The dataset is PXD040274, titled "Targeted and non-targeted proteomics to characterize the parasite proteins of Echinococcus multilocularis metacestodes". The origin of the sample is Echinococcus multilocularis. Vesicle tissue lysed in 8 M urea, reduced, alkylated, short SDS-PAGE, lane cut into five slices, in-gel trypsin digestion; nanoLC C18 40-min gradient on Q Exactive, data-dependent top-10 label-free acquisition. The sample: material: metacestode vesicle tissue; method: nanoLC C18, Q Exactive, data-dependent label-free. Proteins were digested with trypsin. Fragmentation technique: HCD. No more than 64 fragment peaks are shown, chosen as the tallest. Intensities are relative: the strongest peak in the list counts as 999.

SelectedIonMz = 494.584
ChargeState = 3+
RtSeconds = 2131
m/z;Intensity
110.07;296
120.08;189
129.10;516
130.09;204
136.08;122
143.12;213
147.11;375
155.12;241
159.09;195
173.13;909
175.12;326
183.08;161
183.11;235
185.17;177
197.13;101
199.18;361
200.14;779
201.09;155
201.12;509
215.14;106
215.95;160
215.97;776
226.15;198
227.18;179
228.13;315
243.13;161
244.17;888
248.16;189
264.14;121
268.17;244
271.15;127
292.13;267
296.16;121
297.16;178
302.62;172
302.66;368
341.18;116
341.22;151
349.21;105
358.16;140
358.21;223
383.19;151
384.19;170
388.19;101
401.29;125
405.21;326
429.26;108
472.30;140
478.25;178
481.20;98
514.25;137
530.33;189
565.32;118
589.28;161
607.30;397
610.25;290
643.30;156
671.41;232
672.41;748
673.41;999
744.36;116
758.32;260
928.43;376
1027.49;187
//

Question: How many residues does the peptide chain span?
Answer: Number of residues: 12.

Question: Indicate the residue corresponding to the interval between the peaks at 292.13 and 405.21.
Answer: That is a gap of 113.08, so it matches leucine or isoleucine (L/I) (residue mass 113.08).

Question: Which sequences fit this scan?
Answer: QYLLEDIEETTK
Assignment confidence: near certain

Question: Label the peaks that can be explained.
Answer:
129.10 y1-H2O
130.09 y1-NH3
136.08 imm Y
147.11 y1
248.16 y2
264.14 a2
292.13 b2
349.21 y3
388.19 b3-NH3
405.21 b3
478.25 y4
589.28 y5-H2O
607.30 y5
744.36 b6-H2O